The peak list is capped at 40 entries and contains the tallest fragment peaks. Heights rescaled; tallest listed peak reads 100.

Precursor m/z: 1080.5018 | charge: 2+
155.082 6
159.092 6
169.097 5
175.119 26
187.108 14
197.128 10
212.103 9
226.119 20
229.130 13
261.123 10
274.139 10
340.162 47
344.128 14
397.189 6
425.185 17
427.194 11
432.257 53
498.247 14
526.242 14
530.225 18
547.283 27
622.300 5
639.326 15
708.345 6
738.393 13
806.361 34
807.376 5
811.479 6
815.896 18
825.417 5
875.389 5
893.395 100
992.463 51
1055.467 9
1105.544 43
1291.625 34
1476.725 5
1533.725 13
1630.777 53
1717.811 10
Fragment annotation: y9 at 893.40, y4 at 432.26, y16 at 1630.78, y10 at 992.46, internal-PGGQ at 340.16, y11 at 1105.54, y12 at 1291.63, y8 at 806.36, y5 at 547.28, y1 at 175.12, b5 at 530.23, y16 2+ at 815.90, b4-H2O at 425.19, internal-PGGQWL at 639.33, internal-PGGQW at 526.24, b3 at 344.13, internal-SV at 187.11, y15 at 1533.73, y17 at 1717.81, internal-SVS at 274.14, internal-PGG at 212.10, b10 at 1055.47, internal-PG at 155.08, Imm-W at 159.09, internal-SV-H2O at 169.10, y16-NH3 2+ at 807.38, y9-H2O at 875.39
Sequence: C(+39.99)LSVSPGGQWLVSGSDDGSLR (confidence 70%)
Neutral mass: 2158.989 Da

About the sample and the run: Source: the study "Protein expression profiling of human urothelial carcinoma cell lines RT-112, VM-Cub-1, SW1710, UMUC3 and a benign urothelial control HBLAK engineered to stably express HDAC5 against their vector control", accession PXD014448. Organism of origin: Homo sapiens. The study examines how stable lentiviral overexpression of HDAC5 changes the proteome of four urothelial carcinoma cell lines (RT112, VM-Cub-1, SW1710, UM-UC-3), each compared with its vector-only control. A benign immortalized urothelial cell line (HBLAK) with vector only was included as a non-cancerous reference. Proteins were cut into peptides with trypsin. The instrument was Q Exactive, and the fragmentation method was HCD.